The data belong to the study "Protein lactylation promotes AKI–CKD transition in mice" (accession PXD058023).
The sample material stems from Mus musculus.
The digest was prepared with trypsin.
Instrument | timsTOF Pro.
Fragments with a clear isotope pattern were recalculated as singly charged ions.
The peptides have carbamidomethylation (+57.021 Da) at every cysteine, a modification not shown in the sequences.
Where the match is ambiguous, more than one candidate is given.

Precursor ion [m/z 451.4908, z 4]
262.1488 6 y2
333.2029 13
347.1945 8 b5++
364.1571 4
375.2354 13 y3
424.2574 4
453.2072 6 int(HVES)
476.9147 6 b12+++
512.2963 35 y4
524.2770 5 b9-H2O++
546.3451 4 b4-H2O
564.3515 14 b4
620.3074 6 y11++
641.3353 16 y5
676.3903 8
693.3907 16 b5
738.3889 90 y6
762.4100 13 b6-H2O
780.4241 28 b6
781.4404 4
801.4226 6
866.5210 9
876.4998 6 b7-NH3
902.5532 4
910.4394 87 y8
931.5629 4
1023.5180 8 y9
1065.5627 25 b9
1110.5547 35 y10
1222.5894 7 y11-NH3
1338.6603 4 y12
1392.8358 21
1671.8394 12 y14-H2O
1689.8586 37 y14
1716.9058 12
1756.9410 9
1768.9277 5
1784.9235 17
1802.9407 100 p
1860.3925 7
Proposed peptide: LK(hib)HVESIGDPEHISR
Probability: 0.90
Modifications: hydroxyisobutyrylation on K2; Formula: C78H127N23O26; Share of listed intensity explained: 82%; Cleavages seen: 11 of 14; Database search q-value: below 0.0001; From protein: Alpha-2-macroglobulin receptor-associated protein (Lrpap1, P55302); Protein's organism: Mus musculus; Observed mass: 1801.934 Da; Residues whose order the peaks leave open: K2-H3, G8-D9, S14-R15